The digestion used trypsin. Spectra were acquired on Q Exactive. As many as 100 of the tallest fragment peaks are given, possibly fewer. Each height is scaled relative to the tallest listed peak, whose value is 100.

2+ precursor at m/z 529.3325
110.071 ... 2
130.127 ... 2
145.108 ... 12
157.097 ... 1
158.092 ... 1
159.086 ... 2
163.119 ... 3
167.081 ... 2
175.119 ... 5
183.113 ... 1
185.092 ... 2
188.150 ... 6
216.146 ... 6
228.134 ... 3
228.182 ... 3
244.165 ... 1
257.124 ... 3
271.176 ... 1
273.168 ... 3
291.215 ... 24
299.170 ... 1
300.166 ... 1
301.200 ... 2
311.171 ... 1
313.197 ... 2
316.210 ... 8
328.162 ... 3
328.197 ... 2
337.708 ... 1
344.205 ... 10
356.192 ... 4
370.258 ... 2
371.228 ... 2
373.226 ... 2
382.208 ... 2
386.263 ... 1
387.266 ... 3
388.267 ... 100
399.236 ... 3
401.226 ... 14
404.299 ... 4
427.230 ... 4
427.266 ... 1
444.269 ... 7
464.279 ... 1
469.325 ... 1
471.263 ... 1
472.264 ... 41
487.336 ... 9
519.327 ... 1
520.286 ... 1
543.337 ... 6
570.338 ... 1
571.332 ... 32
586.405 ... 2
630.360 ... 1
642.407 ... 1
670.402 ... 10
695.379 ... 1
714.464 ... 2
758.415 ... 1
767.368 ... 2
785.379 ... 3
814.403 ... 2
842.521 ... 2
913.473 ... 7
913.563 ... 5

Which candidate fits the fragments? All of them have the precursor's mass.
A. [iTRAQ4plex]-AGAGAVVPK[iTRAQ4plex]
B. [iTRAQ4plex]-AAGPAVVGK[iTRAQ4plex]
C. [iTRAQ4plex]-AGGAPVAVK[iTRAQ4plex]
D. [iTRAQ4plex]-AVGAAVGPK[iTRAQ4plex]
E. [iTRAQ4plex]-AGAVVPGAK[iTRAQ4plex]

Option A: [iTRAQ4plex]-AGAGAVVPK[iTRAQ4plex]. The b and y ion matches total 13 for A, 5 for B, 5 for C, 5 for D and 6 for E.

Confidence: 0.99
Annotated peaks:
m/z 145.108: intact tag
m/z 188.150: a1+
m/z 216.146: b1+
m/z 228.134: int(GAV)
m/z 257.124: int(GAGA)
m/z 273.168: b2+
m/z 291.215: y1+
m/z 299.170: int(AGAV)
m/z 316.210: a3+
m/z 344.205: b3+
m/z 370.258: y2-H2O+
m/z 388.267: y2+
m/z 401.226: b4+
m/z 444.269: a5+
m/z 469.325: y3-H2O+
m/z 472.264: b5+
m/z 487.336: y3+
m/z 543.337: a6+
m/z 571.332: b6+
m/z 586.405: y4+
m/z 642.407: a7+
m/z 670.402: b7+
m/z 714.464: y6+
m/z 842.521: y8+